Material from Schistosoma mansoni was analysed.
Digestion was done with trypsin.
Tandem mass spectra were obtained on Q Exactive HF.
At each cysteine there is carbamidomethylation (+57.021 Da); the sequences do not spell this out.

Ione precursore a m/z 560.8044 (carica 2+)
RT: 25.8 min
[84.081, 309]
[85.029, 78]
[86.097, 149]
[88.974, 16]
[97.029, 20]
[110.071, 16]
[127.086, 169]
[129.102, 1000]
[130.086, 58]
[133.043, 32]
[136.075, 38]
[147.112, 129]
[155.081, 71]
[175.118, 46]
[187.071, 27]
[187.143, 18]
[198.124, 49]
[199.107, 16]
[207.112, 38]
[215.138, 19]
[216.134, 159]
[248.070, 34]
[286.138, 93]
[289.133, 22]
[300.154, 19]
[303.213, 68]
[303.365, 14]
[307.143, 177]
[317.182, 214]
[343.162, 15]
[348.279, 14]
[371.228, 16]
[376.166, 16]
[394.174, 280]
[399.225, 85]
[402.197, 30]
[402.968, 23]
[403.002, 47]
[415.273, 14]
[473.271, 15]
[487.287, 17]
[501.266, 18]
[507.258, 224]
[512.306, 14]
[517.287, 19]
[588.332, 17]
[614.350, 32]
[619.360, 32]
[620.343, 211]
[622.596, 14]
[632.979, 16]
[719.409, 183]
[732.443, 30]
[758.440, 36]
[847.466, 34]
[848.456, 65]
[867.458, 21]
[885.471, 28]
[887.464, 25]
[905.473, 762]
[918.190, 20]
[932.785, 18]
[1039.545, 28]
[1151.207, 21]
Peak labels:
  147.11 y1 +K
  307.14 y2 +C
  394.17 y3 +S
  507.26 y4 +L
  620.34 y5 +I
  719.41 y6 +V
  848.46 y7 +E
  905.47 y8 +G
  517.29 y9++ +K
  216.13 b2 +SK
  402.20 b4 +GE
  501.27 b5 +V
  614.35 b6 +I
  129.10 y1-H2O
  130.09 y1-NH3
  289.13 y2-H2O
  376.17 y3-H2O
  887.46 y8-H2O
  198.12 b2-H2O
  199.11 b2-NH3
  399.23 b8-NH3++
  473.27 a5
  187.07 GE internal
  248.07 SC internal
  286.14 GEV internal
  84.08 K-NH3 immonium
  86.10 L/I immonium
  133.04 C(cam) immonium
Candidates:
1) SKGEVILSCK - 0.99
Modified residues: only the fixed ones
Precursor mass error: -1.4 ppm
Intensity explained: 76%
Backbone bonds with an ion: 9 of 9
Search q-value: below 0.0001
Residues the ladder does not order: none